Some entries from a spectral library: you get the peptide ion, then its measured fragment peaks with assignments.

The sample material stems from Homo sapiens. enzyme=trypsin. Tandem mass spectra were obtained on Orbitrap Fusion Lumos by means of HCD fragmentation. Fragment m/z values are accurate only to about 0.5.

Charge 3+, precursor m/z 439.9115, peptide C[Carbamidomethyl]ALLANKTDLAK
```
129.14 | 56 y1-H2O
130.09 | 26
133.05 | 27 a1
141.03 | 16
147.14 | 32 y1
157.12 | 16
175.08 | 25
185.13 | 20
187.08 | 18
197.10 | 19
199.17 | 27
204.06 | 64 a2
215.10 | 12
218.15 | 17 y2
220.89 | 12
226.13 | 16 y6+++
227.18 | 16
232.09 | 40 b2
263.98 | 16
289.21 | 11
298.21 | 13
305.94 | 82
306.97 | 11
328.15 | 11
330.20 | 10
331.29 | 20 y3
344.15 | 13
345.17 | 46 b3
376.21 | 10
395.20 | 15 y7++
397.05 | 38
399.20 | 12
401.23 | 14
417.25 | 17
422.24 | 37
425.22 | 16
428.30 | 12
430.79 | 42 y8++
431.25 | 24
434.05 | 19 prec-H2O+++
443.23 | 41
446.27 | 13 y4
458.27 | 14 b4
474.29 | 36
487.31 | 46 y9++
487.78 | 21
539.35 | 11
540.28 | 58
543.81 | 47 y10++
544.31 | 32
547.35 | 46 y5
561.31 | 100
579.36 | 19 y11++
579.80 | 15
602.80 | 10
643.32 | 12 b6
644.37 | 13
653.37 | 17
675.45 | 21 y6
721.38 | 11
747.37 | 13
789.47 | 24 y7
860.47 | 47 y8
973.56 | 13 y9
```
Estimated probability: 99%

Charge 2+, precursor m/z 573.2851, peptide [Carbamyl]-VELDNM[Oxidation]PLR
```
115.07 | 51 a1
120.12 | 18
129.10 | 19
143.06 | 62 b1
147.07 | 11
175.13 | 34 y1
190.07 | 11
198.12 | 33
201.10 | 33
218.07 | 32
219.11 | 12
229.12 | 29
272.10 | 47 b2
289.12 | 40
363.24 | 12
385.29 | 59 y3 or b3
386.31 | 12
437.62 | 16
473.57 | 12
474.37 | 13
490.30 | 12
502.40 | 22 y8++
507.37 | 11
510.32 | 24
519.41 | 12
524.41 | 14
532.38 | 19 y4
537.37 | 11
540.73 | 15
546.91 | 13
551.55 | 16
555.18 | 26
556.00 | 22
564.52 | 38 prec-H2O++
565.30 | 11
567.25 | 21
582.42 | 16
606.27 | 11
608.53 | 15
611.37 | 74
612.38 | 16
646.37 | 39 y5
647.35 | 12 y5 isotope
668.42 | 10
679.69 | 13
697.45 | 33
698.38 | 14
710.47 | 64
711.40 | 23
729.39 | 13
744.41 | 13 y6-NH3 or b6-NH3
761.40 | 100 y6
762.44 | 32 y6 isotope
810.50 | 38
811.45 | 11
857.47 | 78
858.51 | 23
874.48 | 88 y7
875.40 | 27 y7 isotope
928.47 | 84
929.49 | 26
939.52 | 32
1003.45 | 58 y8
1004.47 | 25 y8 isotope
```
Estimated probability: 85%